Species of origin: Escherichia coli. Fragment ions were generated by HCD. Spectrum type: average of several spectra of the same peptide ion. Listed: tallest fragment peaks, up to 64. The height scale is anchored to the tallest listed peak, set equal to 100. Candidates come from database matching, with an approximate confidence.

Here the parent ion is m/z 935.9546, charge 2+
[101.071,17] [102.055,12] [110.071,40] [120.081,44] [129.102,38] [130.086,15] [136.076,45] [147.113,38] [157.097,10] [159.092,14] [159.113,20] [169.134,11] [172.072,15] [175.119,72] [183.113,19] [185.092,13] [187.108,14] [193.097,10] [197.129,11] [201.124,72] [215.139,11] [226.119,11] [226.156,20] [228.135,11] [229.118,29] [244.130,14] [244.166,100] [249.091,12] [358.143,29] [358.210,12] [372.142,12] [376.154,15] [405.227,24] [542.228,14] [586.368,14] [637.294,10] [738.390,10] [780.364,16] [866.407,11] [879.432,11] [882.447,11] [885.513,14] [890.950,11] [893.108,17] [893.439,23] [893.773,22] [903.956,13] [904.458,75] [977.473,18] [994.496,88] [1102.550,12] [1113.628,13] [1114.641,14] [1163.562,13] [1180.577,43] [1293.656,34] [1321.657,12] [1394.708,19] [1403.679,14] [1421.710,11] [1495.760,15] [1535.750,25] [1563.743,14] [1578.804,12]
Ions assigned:
mz,ion
101.071,immonium Q
102.055,a1
120.081,immonium F
129.102,y1-H2O
130.086,y1-NH3
147.113,y1
159.092,immonium W
197.129,int TL-H2O
201.124,a2
215.139,int TL
226.156,y2-H2O
229.118,b2
244.166,y2
249.091,int M[Oxidation]T
358.143,b3-H2O
358.210,y3
376.154,b3
637.294,y5
879.432,y7-H2O
903.956,p-CH4SO++
977.473,y8-NH3
994.496,y8
1180.577,y9
1293.656,y10
1321.657,b11-CH4SO
1394.708,y11
1495.760,y12
1563.743,b13-CH4SO
1578.804,y13-CH4SO
Putative peptide: EVM[Oxidation]TTLWPFLEQNPK and a sodium ion in place of a proton (+21.982 Da), position not fixed by the fragments
Match probability: 0.99
Competing matches: none
From protein: NADP-specific glutamate dehydrogenase (gdhA, P00370)
Protein positions: 30-44
Organism: Escherichia coli